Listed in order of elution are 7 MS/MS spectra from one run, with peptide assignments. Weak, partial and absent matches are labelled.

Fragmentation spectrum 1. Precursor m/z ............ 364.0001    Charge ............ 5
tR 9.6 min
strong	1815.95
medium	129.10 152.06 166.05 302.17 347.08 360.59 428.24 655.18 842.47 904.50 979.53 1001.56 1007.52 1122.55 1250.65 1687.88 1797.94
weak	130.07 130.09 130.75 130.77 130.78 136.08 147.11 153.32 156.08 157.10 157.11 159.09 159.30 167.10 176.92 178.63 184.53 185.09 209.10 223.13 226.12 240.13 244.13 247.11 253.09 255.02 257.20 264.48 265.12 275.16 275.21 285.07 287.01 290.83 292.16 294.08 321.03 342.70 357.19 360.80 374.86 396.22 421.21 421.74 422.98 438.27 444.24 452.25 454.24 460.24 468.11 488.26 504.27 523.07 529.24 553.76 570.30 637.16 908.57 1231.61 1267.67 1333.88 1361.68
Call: RRDQKWHDKQYKK
Confidence: almost certain, 99%
Cleavages seen: 10 of 12
Peaks accounted for: y1-18 129.10; y1-17 130.09; imm(Y) 136.08; y1 147.11; b2^2 157.11; imm(W) 159.09; y2-18 257.20; y4-17^2 275.16; y2 275.21; b6^3 290.83; b5^2 342.70; precursor-17^5 360.59; precursor-17^5 13C 360.80; b8^3 374.86; b3 428.24; y3 438.27; b10^3 460.24; b7^2 504.27; a7 979.53; b7 1007.52; b8 1122.55; b9 1250.65; b10-17 1361.68

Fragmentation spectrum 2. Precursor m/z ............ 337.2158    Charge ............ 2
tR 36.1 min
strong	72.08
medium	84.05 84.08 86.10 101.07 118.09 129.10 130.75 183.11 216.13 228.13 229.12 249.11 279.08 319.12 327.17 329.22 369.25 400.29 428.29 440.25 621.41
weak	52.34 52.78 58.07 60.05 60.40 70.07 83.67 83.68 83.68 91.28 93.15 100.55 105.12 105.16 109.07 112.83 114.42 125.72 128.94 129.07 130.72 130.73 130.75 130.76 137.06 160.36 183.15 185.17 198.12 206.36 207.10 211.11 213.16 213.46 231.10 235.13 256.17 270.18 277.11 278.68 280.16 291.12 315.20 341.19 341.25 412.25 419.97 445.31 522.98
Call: no peptide assigned

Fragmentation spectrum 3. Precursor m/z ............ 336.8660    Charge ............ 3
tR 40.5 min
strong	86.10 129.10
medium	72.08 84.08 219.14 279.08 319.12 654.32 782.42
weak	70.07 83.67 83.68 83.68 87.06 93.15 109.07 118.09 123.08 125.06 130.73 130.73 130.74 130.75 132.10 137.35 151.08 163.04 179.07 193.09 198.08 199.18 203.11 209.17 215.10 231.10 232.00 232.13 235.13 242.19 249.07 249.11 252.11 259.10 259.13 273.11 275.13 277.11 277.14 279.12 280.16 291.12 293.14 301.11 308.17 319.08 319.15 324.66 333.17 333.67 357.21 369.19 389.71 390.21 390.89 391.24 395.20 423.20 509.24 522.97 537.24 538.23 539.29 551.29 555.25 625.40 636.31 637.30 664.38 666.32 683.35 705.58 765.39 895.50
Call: ILKDGIHNV
Confidence: almost certain, 99%
Cleavages seen: 7 of 8
Peaks accounted for: imm(V) 72.08; imm(K-17) 84.08; imm(L/I) 86.10; imm(N) 87.06; y1 118.09; a2 199.18; y2-17 215.10; y2 232.13; int LK 242.19; int HN 252.11; int GIH 308.17; y6-17^2 319.15; int LKD 357.21; y3 369.19; int DGIH 423.20; y5 539.29; y6-18 636.31; y6-17 637.30; y6 654.32; y7-17 765.39; y7 782.42; y8 895.50

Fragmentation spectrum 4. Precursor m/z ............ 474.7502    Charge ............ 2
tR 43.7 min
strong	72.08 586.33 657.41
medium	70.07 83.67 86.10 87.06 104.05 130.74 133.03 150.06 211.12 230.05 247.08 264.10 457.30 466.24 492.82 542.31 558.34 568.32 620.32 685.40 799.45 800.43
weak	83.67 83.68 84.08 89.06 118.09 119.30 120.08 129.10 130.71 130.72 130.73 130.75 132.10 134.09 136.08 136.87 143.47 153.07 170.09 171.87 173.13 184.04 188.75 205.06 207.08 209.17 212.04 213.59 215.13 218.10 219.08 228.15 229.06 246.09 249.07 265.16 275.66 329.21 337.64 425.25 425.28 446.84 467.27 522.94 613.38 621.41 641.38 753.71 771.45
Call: ARIGSTVNM
Confidence: highly likely, 85%
Cleavages seen: 4 of 8
Peaks accounted for: imm(V) 72.08; imm(L/I) 86.10; imm(N) 87.06; imm(M) 104.05; y1 150.06; b2-17 211.12; b2 228.15; y2-18 246.09; y2-17 247.08; y2 264.10; precursor-17^2 466.24; b5-18 467.27; a6 558.34; b6-18 568.32; b6 586.33; a7 657.41; b7 685.40; a8 771.45; b8 799.45

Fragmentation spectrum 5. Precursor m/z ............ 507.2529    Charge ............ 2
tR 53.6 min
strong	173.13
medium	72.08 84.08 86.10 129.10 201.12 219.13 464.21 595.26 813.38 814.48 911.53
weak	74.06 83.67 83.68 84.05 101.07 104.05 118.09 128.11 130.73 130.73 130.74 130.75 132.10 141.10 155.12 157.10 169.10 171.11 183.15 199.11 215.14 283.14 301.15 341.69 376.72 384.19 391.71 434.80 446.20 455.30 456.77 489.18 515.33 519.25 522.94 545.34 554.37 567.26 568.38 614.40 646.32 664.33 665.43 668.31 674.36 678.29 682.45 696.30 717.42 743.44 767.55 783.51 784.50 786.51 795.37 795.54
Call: TVGDKYMTV
Confidence: more likely than not, 65%
Peaks accounted for: imm(V) 72.08; a1 74.06; imm(K-17) 84.08; imm(M) 104.05; y1 118.09; int VG-28 129.10; int VG 157.10; a2 173.13; b2 201.12; y2 219.13; int GDK 301.15; int GDKY 464.21; b6-18 646.32; b6 664.33; b7 795.37; y7 813.38

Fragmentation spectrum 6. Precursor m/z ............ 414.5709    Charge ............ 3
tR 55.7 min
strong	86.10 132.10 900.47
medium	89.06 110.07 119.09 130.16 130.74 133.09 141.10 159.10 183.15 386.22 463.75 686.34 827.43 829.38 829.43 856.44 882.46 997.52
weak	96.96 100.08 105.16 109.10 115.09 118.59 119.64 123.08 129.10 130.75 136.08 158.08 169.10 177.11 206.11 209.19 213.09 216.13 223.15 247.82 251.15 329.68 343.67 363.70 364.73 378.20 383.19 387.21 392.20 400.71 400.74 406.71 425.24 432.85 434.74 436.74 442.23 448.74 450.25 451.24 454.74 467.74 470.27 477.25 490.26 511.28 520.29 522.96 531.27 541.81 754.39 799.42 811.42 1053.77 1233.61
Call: APDKHHITPLL
Confidence: highly likely, 95%
Cleavages seen: 6 of 10
Peaks accounted for: imm(L/I) 86.10; imm(H) 110.07; y1 132.10; a2 141.10; b2 169.10; int PD 213.09; int HI-28 223.15; int HI 251.15; b6^2 343.67; b9-18^2 490.26; b5-18 531.27; b6 686.34; b7 799.42; b8-18 882.46; b8 900.47; b9 997.52

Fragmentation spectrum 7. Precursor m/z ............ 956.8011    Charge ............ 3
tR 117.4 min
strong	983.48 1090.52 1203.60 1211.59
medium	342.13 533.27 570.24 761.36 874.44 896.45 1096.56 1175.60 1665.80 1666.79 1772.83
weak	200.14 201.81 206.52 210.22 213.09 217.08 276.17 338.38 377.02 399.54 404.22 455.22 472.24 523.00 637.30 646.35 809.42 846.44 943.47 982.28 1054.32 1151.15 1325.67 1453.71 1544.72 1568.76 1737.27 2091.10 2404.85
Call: DRFEVNISELPDEIDISSYIEQTR
Confidence: almost certain, 99%
Cleavages seen: 16 of 23
Peaks accounted for: int PD 213.09; int SE 217.08; y2 276.17; int PDE 342.13; y3 404.22; int ELPD 455.22; b8-18^2 472.24; y4 533.27; int PDEID 570.24; y5 646.35; b6 761.36; y6 809.42; a7 846.44; b7 874.44; y7 896.45; b16^2 943.47; y8 983.48; b9 1090.52; y9 1096.56; a10 1175.60; b10 1203.60; y10 1211.59; y12 1453.71; b13 1544.72; y13 1568.76; y14 1665.80; y14 13C 1666.79; b15 1772.83

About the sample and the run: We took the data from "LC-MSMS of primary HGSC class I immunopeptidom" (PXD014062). Sample species: Homo sapiens. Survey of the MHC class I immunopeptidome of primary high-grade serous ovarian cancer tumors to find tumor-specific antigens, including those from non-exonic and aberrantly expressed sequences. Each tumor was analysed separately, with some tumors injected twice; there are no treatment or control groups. Recorded for this sample: material: ovarian tumor tissue; clinical group: high-grade serous ovarian carcinoma; extract: MHC class I immunoprecipitated peptides (W6/32). Digestion enzyme: none used. Instrument | Q Exactive HF.